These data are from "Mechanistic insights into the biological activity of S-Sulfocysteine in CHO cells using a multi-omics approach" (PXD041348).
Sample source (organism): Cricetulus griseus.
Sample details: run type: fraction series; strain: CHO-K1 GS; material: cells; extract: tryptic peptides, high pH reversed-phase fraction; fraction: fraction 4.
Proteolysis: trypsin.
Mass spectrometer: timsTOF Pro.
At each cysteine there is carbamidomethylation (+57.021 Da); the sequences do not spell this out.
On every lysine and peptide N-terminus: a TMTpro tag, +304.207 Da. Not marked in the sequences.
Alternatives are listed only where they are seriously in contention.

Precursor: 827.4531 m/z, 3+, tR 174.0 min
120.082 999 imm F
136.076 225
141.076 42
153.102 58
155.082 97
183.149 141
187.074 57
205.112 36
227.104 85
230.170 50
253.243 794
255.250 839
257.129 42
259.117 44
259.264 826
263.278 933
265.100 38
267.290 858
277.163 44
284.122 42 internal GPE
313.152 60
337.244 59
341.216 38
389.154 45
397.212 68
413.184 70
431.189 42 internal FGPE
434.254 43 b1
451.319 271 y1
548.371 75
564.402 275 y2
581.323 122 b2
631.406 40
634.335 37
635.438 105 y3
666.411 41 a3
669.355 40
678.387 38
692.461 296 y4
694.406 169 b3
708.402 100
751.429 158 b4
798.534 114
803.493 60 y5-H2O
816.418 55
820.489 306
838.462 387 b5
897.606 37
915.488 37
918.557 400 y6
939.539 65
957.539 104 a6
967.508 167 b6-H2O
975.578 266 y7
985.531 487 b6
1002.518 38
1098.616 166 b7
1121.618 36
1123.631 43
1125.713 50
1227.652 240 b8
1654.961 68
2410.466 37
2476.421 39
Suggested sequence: EFIGSFLEMFGPEGALK
Reliability: near certain, 99%
Lower-ranked matches: none
Modified residues: only the fixed ones
Chemical formula: C104[13C]14H180N20[15N]4O31S
Calculated mass: 2479.3318 Da
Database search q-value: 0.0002
Residues the ladder does not order: M9-F10, P12-E13